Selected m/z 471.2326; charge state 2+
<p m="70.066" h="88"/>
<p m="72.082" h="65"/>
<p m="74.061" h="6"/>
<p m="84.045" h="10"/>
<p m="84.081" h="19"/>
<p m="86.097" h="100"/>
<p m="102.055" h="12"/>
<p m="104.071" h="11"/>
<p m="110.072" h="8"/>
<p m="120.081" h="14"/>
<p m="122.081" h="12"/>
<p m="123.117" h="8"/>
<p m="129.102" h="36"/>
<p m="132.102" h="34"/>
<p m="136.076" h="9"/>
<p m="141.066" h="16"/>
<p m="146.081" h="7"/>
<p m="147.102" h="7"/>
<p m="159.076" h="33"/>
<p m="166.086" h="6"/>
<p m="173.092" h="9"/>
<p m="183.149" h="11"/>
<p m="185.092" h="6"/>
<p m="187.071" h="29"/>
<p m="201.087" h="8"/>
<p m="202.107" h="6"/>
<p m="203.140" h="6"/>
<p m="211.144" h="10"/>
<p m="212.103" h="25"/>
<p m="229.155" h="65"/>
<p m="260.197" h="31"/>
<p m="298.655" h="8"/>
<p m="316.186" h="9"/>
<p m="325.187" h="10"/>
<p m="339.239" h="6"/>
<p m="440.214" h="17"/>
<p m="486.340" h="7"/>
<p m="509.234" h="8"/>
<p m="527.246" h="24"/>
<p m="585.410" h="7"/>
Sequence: GEPNIDSPL
Reliability: very likely
Lower-ranked matches: none
Formula: C40H64N10O16; Theoretical neutral mass: 940.4502 Da; Precursor mass error: +0.5 ppm; Bond coverage: 4 of 8; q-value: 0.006; Source protein: Ubiquitin-conjugating enzyme E2 C (UBE2C, O00762); Organism: Homo sapiens; Stretches of unproven order: G1-E2, P3-D6
Peak labels:
<p m="70.066" h="88"/> [imm P]
<p m="72.082" h="65"/> [unknown]
<p m="74.061" h="6"/> [unknown]
<p m="84.045" h="10"/> [imm E-H2O]
<p m="84.081" h="19"/> [unknown]
<p m="86.097" h="100"/> [imm L/I]
<p m="102.055" h="12"/> [imm E]
<p m="104.071" h="11"/> [unknown]
<p m="110.072" h="8"/> [unknown]
<p m="120.081" h="14"/> [unknown]
<p m="122.081" h="12"/> [unknown]
<p m="123.117" h="8"/> [unknown]
<p m="129.102" h="36"/> [unknown]
<p m="132.102" h="34"/> [y1]
<p m="136.076" h="9"/> [unknown]
<p m="141.066" h="16"/> [unknown]
<p m="146.081" h="7"/> [unknown]
<p m="147.102" h="7"/> [unknown]
<p m="159.076" h="33"/> [a2]
<p m="166.086" h="6"/> [unknown]
<p m="173.092" h="9"/> [unknown]
<p m="183.149" h="11"/> [unknown]
<p m="185.092" h="6"/> [int(SP)]
<p m="187.071" h="29"/> [b2]
<p m="201.087" h="8"/> [unknown]
<p m="202.107" h="6"/> [unknown]
<p m="203.140" h="6"/> [unknown]
<p m="211.144" h="10"/> [y2-H2O]
<p m="212.103" h="25"/> [int(PN)]
<p m="229.155" h="65"/> [y2]
<p m="260.197" h="31"/> [unknown]
<p m="298.655" h="8"/> [unknown]
<p m="316.186" h="9"/> [y3]
<p m="325.187" h="10"/> [int(PNI)]
<p m="339.239" h="6"/> [unknown]
<p m="440.214" h="17"/> [int(PNID)]
<p m="486.340" h="7"/> [unknown]
<p m="509.234" h="8"/> [unknown]
<p m="527.246" h="24"/> [int(PNIDS)]
<p m="585.410" h="7"/> [unknown]

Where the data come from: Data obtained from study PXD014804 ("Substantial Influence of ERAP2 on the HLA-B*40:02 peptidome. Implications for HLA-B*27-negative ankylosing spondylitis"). The origin of the sample is Homo sapiens. Conditions of this sample: strain: HMy2.C1R transfected with HLA-B*40:02; material: B lymphoblastoid cells; extract: HLA class I-bound peptides (W6/32 immunoaffinity, acid elution). Data were acquired on peptides that had not been treated with a protease. Instrument = Q Exactive; fragmentation = HCD.